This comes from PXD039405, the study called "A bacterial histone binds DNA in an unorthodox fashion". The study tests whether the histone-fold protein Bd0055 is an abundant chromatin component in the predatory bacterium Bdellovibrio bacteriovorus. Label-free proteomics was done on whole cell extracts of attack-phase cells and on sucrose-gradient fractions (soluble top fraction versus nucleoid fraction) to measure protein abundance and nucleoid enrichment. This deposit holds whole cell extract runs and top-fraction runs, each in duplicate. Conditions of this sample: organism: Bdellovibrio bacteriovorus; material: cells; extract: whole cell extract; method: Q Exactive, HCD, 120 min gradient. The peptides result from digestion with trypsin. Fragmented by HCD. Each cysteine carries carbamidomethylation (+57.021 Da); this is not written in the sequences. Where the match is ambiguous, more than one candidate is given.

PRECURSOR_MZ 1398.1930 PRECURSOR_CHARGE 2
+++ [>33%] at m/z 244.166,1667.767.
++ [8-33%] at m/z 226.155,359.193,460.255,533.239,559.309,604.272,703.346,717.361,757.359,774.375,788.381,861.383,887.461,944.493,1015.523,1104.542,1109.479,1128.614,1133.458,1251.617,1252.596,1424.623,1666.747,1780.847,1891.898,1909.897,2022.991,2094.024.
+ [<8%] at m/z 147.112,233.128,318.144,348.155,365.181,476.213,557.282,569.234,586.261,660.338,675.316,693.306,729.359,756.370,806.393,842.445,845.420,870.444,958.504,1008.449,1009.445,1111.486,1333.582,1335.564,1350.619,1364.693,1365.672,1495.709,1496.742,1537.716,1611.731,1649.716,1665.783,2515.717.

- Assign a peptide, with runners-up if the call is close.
  AVGPYSQAIQIGDMLFCSGQISIDPK
Confidence in the match: 99%

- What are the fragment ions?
  147.112 y1; 226.155 y2-H2O; 244.166 y2; 318.144 internal GPY; 348.155 internal PYS; 359.193 y3; 476.213 internal PYSQ; 557.282 b6-H2O; 559.309 y5; 660.338 internal PYSQAI; 703.346 b7; 756.370 b8-H2O; 757.359 b8-NH3; 774.375 b8; 870.444 b9-NH3; 887.461 b9; 944.493 y9; 1015.523 b10; 1104.542 y10; 1128.614 b11; 1251.617 y11; 1364.693 y12; 1495.709 y13; 1667.767 y15; 1780.847 y16; 1891.898 y17-NH3

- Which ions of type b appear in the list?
  b7, b8, b9, b10 and b11.

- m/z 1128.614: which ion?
  The annotation at m/z 1128.614 is b11, which stands for the first 11 residues (AVGPYSQAIQI), charge 1+.

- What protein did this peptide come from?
  Reactive intermediate/imine deaminase (B9G79_10200, A0A1Z3N910, Bdellovibrio bacteriovorus), residues 13 to 38.

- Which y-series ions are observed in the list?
  y1, y2, y3, y5, y9, y10, y11, y12, y13, y15 and y16.